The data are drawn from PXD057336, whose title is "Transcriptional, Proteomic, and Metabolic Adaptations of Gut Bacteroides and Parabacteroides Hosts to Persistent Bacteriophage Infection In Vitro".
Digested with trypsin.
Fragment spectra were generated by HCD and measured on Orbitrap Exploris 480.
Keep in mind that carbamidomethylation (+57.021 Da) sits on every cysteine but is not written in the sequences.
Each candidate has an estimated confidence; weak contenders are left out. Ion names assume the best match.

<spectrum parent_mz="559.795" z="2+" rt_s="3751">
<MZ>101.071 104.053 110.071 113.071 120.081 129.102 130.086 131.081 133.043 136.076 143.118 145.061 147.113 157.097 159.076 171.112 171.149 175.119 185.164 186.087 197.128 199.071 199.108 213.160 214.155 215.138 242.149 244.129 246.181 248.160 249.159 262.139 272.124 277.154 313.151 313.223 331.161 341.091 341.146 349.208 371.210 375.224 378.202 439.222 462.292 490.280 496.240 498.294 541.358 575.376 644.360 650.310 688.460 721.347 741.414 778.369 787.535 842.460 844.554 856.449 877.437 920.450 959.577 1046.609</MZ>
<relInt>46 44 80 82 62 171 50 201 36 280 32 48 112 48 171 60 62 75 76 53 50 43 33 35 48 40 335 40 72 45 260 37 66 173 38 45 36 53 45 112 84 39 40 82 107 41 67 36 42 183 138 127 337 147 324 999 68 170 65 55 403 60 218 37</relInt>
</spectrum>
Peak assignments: 175.119 (y1+ +R), 490.280 (y4+ +MLA), 650.310 (y5+ +C), 721.347 (y6+ +A), 778.369 (y7+ +G), 877.437 (y8+ +V), 439.222 (y8++), 242.149 (b3+ +AGI), 101.071 (a2+), 214.155 (a3+), 104.053 (imm M), 133.043 (imm C(cam))
Candidate: AGIVGACMLAR
Confidence in the match: 99%
Close rivals: nothing close
Molecular formula: C46H83N15O13S2
Calculated monoisotopic mass: 1117.5736 Da
Matched intensity: 33%
Cleavages seen: 6 of 10
Neutral mass: 1117.575 Da
Probable co-eluting peptide: YLTPPSVDVK [z=2] - 147.113 (y1+), 246.181 (y2+), 277.154 (b2+), 378.202 (b3+), 644.360 (y6+), 741.414 (y7+), 842.460 (y8+)